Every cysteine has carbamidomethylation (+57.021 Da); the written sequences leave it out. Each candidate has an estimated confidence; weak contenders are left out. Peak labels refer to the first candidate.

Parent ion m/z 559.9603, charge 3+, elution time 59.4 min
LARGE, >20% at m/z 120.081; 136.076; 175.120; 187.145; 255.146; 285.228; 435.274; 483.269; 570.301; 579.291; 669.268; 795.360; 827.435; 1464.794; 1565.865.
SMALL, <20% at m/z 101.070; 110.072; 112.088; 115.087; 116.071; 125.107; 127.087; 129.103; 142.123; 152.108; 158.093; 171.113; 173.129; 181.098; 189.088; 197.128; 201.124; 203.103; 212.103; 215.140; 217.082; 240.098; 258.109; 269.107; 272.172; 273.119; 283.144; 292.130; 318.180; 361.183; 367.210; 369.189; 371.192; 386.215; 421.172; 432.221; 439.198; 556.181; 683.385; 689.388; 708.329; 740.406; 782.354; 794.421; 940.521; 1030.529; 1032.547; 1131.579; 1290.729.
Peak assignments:
175.120 → y1 +R
272.172 → y2 +P
386.215 → y3 +N
483.269 → y4 +P
570.301 → y5 +S
683.385 → y6 +I
740.406 → y7 +G
827.435 → y8 +S
940.521 → y9 +L
171.113 → b2 +GI
318.180 → b3 +F
158.093 → y1-NH3
255.146 → y2-NH3
369.189 → y3-NH3
371.192 → int(QEL)
421.172 → int(YQE)
439.198 → int(FYQ)
101.070 → imm. Q
112.088 → imm. R-NH3
120.081 → imm. F
136.076 → imm. Y
Suggested sequence: GIFYQELSGISPNPR - 99%
Modified residues: none; Molecular formula: C76H116N20O23; Error: +4.1 ppm; Explained intensity: 43%; Bond coverage: 11 of 14; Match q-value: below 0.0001; Observed mass: 1676.859 Da
Further peaks fit a co-eluting peptide: LTSSLQVRPFDFIR (3+, m/z 560.32): b2 215.140, y3 435.274, y6 794.421, y10 1290.729, y12 1464.794

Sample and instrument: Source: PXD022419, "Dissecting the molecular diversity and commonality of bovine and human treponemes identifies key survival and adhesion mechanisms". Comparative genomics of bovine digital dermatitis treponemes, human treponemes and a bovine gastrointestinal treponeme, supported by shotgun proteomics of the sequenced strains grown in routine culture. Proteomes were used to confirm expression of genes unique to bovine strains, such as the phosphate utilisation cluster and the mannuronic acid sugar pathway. Conditions of this sample: material: cell pellet. The protease used was trypsin. Tandem mass spectra were obtained on Q Exactive.